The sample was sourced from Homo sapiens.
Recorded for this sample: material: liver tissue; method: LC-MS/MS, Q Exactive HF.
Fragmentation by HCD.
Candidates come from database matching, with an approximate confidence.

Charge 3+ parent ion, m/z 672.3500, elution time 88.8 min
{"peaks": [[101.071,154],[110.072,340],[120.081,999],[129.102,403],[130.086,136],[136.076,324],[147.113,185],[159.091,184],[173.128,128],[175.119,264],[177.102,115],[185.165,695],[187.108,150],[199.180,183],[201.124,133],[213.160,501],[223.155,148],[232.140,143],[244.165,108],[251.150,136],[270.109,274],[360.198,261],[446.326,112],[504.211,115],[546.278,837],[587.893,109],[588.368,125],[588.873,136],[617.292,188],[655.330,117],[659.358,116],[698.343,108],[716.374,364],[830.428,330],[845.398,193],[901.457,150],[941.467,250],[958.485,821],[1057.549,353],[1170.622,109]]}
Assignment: VLEPGDSFLVGANGIWGQR (99%)
Modifications: none
Elemental formula: C91H139N25O27
Calculated mass: 2014.0272 Da
Precursor mass error: +0.5 ppm
Intensity explained: 69%
Bonds covered: 12 of 18
Protein: Alanine--glyoxylate aminotransferase (AGXT, P21549)
Position in protein: 93-111
Fragment assignments:
- imm. F, 120.081
- y4, 546.278
- b9, 958.485
- a2, 185.165
- b2, 213.160
- y6, 716.374
- b10, 1057.549
- y7, 830.428
- internal-PGD, 270.109
- y1, 175.119
- y3, 360.198
- y9-NH3, 941.467
- b8, 845.398
- internal-PGDSFL, 617.292
- imm. W, 159.091
- imm. Q, 101.071
- y8, 901.457
- y5, 659.358
- internal-PGDSF, 504.211
- y11, 1170.622
- b7, 698.343